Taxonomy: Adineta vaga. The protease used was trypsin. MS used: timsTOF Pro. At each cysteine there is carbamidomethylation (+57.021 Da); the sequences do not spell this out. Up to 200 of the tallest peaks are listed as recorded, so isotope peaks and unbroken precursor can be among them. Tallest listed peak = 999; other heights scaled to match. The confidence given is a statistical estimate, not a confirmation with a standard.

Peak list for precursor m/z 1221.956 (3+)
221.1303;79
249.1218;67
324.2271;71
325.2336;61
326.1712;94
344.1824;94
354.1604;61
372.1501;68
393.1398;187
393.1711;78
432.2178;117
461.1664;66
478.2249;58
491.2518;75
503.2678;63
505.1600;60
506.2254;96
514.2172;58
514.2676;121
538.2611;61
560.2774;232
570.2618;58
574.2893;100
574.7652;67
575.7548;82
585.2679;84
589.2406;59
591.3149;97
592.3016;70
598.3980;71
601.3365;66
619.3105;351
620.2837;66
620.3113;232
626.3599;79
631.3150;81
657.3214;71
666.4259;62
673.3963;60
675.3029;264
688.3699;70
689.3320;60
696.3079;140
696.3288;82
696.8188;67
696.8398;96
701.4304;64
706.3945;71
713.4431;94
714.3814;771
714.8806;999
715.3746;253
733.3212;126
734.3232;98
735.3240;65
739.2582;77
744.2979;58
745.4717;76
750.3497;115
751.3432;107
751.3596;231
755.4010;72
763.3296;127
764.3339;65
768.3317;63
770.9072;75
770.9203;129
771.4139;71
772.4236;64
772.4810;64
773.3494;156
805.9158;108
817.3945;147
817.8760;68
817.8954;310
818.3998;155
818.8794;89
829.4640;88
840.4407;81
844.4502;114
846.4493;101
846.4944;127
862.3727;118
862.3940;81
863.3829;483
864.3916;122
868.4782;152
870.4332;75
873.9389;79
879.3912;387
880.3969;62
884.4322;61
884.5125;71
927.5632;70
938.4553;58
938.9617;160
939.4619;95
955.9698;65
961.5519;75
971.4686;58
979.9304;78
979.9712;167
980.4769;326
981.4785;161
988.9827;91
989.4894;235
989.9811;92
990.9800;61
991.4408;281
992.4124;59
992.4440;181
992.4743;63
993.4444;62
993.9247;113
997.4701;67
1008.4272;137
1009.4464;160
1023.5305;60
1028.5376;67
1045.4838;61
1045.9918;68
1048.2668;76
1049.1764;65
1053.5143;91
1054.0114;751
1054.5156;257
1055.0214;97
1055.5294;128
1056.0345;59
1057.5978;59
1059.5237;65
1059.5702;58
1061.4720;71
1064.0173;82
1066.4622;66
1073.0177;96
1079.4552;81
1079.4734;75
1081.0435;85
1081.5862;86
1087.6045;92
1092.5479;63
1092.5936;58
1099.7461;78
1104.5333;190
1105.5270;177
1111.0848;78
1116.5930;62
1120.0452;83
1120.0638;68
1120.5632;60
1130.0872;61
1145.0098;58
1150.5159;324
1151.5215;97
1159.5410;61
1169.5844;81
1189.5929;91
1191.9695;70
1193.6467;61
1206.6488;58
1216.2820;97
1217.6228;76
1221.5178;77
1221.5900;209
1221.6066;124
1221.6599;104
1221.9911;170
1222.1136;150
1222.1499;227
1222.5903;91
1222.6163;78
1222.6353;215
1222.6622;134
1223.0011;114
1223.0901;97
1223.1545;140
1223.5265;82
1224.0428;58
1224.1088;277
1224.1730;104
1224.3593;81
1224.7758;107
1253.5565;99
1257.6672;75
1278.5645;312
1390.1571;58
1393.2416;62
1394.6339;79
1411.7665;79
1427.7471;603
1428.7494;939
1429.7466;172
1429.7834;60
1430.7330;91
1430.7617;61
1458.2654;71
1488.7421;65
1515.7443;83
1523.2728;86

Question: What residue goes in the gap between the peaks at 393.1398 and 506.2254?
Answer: The gap is 113.0856, which matches leucine or isoleucine (L/I), residue mass 113.0841.

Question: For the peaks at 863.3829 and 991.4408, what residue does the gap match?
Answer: Spacing 128.0579 -> glutamine (Q), residue mass 128.0586.

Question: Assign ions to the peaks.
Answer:
mz,ion
432.2178,y3
560.2774,y4
675.3029,y5
863.3829,y7
991.4408,y8
1104.5333,y9
1217.6228,y10
1427.7471,y12
714.3814,y12^2
770.9203,y13^2
844.4502,y14^2
1193.6467,y20^2
1257.6672,y21^2
1393.2416,y24^2
1523.2728,y26^2
393.1398,b3
506.2254,b4
619.3105,b5
750.3497,b6
879.3912,b7
1008.4272,b8
1079.4734,b9
1150.5159,b10
1278.5645,b11
733.3212,b6-17
862.3727,b7-17
1061.4720,b9-18
591.3149,a5
1216.2820,prec-17^3
324.2271,IPL internal
326.1712,IET-18 internal
344.1824,IET internal
372.1501,DQQ internal
461.1664,MEEA internal
491.2518,IETF internal
620.3113,b5 M+1
714.8806,y12^2 M+1
734.3232,b6-17 M+1
735.3240,b6-17 M+2
864.3916,y7 M+1
880.3969,b7 M+1
992.4440,y8 M+1
993.4444,y8 M+2
1105.5270,y9 M+1
1151.5215,b10 M+1
1428.7494,y12 M+1
1429.7466,y12 M+2
1430.7617,y12 M+3

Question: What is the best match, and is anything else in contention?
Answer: YDNILMEEAAQILEIETFIPLLLQTSDQQER, probability 99%

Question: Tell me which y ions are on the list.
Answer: y3, y4, y5, y7, y8, y9, y10, y12, y13, y14, y20, y21, y24 and y26.

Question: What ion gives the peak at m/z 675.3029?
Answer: It is y5 at m/z 675.3029: the last 5 residues (DQQER), charge 1+.

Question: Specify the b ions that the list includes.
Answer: b3, b4, b5, b6, b7, b8, b9, b10 and b11.

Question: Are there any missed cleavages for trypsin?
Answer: The peptide contains none.